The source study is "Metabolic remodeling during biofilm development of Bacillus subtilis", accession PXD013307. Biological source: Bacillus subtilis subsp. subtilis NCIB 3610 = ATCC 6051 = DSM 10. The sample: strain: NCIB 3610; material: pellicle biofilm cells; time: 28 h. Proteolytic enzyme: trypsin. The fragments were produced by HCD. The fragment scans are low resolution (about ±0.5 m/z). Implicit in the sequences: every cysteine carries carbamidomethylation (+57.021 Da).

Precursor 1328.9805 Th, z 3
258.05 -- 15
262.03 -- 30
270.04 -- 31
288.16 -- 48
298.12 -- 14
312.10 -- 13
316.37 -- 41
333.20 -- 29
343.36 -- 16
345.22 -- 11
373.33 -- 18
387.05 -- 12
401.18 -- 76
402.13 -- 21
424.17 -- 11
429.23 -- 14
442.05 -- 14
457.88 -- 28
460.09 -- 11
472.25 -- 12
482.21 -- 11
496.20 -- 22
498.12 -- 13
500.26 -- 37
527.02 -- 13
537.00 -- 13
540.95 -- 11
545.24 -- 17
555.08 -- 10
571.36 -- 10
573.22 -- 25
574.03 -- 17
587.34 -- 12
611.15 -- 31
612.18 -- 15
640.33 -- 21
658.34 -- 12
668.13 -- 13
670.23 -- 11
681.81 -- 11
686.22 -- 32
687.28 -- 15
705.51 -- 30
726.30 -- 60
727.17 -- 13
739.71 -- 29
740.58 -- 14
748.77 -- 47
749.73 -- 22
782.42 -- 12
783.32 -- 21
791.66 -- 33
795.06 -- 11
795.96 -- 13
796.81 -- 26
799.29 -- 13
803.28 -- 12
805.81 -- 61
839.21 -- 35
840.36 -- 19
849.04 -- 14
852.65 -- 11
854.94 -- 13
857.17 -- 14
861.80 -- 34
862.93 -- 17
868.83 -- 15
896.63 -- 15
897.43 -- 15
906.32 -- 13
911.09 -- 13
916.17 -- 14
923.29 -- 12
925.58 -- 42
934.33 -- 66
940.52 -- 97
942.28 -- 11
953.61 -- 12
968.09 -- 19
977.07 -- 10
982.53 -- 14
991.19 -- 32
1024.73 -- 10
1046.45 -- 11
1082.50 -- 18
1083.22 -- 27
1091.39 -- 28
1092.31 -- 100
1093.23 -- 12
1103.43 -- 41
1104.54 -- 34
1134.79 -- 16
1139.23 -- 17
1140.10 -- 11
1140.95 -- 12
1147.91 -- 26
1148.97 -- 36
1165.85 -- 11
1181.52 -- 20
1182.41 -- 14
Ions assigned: 262.03 is y2; 333.20 is y3; 496.20 is y4; 611.15 is y5; 726.30 is y6; 839.21 is y7; 940.52 is y8; 1103.43 is y9; 288.16 is b3; 401.18 is b4; 500.26 is b5; 587.34 is b6; 658.34 is b7; 1181.52 is b11; 705.51 is b13^2; 748.77 is b14^2; 934.33 is b18^2; 482.21 is b5-18; 640.33 is b7-18; 472.25 is a5; 402.13 is b4 M+1; 612.18 is y5 M+1; 727.17 is y6 M+1; 840.36 is y7 M+1; 1104.54 is y9 M+1; 1182.41 is b11 M+1
Putative IDs:
1) ASEIVSAHKEEIDSILSGISDIIDLDMYTLDDYADK - 99%
Modifications: none
Calculated mass: 3983.9085 Da
Share of listed intensity explained: 38%
Cleavages seen: 17 of 35
Order taken from the database: A1-E3, H8-E11, I12-D13, I15-G18, I19-M27, D35-K36